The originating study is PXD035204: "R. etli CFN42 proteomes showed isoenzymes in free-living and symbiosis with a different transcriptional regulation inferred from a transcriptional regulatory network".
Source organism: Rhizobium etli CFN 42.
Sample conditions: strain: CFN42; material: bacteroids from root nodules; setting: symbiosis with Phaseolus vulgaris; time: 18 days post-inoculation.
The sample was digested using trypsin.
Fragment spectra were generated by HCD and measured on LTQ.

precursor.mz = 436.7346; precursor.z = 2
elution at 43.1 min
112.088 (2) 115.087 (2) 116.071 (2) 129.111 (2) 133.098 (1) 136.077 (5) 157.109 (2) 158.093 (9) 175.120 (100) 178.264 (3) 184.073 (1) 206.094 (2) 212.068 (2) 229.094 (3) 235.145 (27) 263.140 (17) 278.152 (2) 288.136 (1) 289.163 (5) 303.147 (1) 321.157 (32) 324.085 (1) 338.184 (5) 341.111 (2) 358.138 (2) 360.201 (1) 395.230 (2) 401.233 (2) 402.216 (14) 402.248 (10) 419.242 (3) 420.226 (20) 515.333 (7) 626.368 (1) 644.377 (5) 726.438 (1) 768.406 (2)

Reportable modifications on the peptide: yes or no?
No, none.

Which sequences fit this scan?
NNEILGGR
Match confidence: confident

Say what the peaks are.
175.12,y1
402.25,y4
158.09,y1-NH3
515.33,y5
289.16,y3
644.38,y6
229.09,b2
358.14,b3
212.07,b2-NH3
341.11,b3-NH3
112.09,imm. R-NH3
157.11,y1-H2O
626.37,y6-H2O